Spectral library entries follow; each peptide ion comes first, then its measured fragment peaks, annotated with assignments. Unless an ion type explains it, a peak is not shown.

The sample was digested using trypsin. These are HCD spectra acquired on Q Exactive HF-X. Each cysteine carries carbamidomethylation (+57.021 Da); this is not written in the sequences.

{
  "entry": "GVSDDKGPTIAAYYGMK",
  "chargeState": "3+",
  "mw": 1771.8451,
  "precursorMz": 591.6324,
  "mz": [104.055,129.104,130.089,136.078,147.115,157.100,203.069,226.122,244.133,278.157,318.099,335.179,446.192,498.245,650.352,661.311,707.866,799.894,803.387,808.897,839.400,857.411,916.475,1114.575,1171.599],
  "i": [3,100,4,11,10,18,2,6,8,3,2,9,3,11,5,10,5,4,19,19,5,6,3,8,13],
  "assignment": ["imm. M","a(2)","y(1)-NH3","imm. Y","y(1)","b(2)","int. SD","b(3)-H2O","b(3)","y(2)","int. SDD","y(3)","int. SDDK","y(4)","y(12)^2+","y(5)","y(13)^2+","y(15)-H2O^2+","y(7)","y(15)^2+","b(9)-H2O","b(9)","y(8)","y(10)","y(11)"]
}
P(correct): 0.99

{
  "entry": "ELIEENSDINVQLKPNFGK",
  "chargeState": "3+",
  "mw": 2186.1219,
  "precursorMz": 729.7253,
  "mz": [120.083,129.104,147.115,204.137,215.142,243.137,562.306,690.398,787.429,851.946,916.478,931.552,973.017,1144.667],
  "i": [29,70,35,16,96,100,59,26,28,35,33,20,16,16],
  "assignment": ["imm. F","y(1)-H2O","y(1)","y(2)","a(2)","b(2)","y(5)","y(6)","y(14)^2+","y(15)^2+","y(16)^2+","y(8)","y(17)^2+","y(10)"]
}
P(correct): 0.99

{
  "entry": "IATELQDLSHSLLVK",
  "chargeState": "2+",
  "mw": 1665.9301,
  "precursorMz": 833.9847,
  "mz": [110.073,129.104,130.088,147.115,157.136,185.131,246.185,286.180,359.268,397.214,415.225,559.388,639.349,696.452,741.921,783.484,896.572,1139.658,1252.745],
  "i": [74,64,46,100,50,77,75,42,40,62,85,32,35,31,71,62,41,81,45],
  "assignment": ["imm. H","y(1)-H2O","y(1)-NH3","y(1)","a(2)","b(2)","y(2)","b(3)","y(3)","b(4)-H2O","b(4)","y(5)","b(6)-NH3","y(6)","y(13)^2+","y(7)","y(8)","y(10)","y(11)"]
}
P(correct): 0.99

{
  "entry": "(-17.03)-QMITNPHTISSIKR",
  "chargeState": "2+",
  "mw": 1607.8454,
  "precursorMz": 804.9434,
  "mz": [110.073,175.121,207.127,215.142,216.101,235.123,328.175,356.168,439.206,457.217,462.280,471.287,503.335,510.810,519.814,553.251,571.259,576.837,590.371,627.362,703.457,709.368,788.357,795.941,796.433,906.429,941.568,1001.493,1038.619,1152.669],
  "i": [13,61,7,10,12,19,12,29,31,28,7,20,7,20,84,9,8,17,30,30,27,10,14,44,80,14,18,7,100,13],
  "assignment": ["imm. H","y(1)","int. PH-CO","int. IT","int. TN","int. PH","a(3)","b(3)","b(4)-H2O","b(4)","y(8)-H2O^2+","y(8)^2+","y(4)","y(9)-H2O^2+","y(9)^2+","b(5)-H2O","b(5)","y(10)^2+","y(5)","y(11)^2+","y(6)","b(13)-NH3^2+","b(7)-NH3","precursor-H2O^2+","precursor-NH3^2+","b(8)","y(8)","b(9)-H2O","y(9)","y(10)"]
}
P(correct): 0.99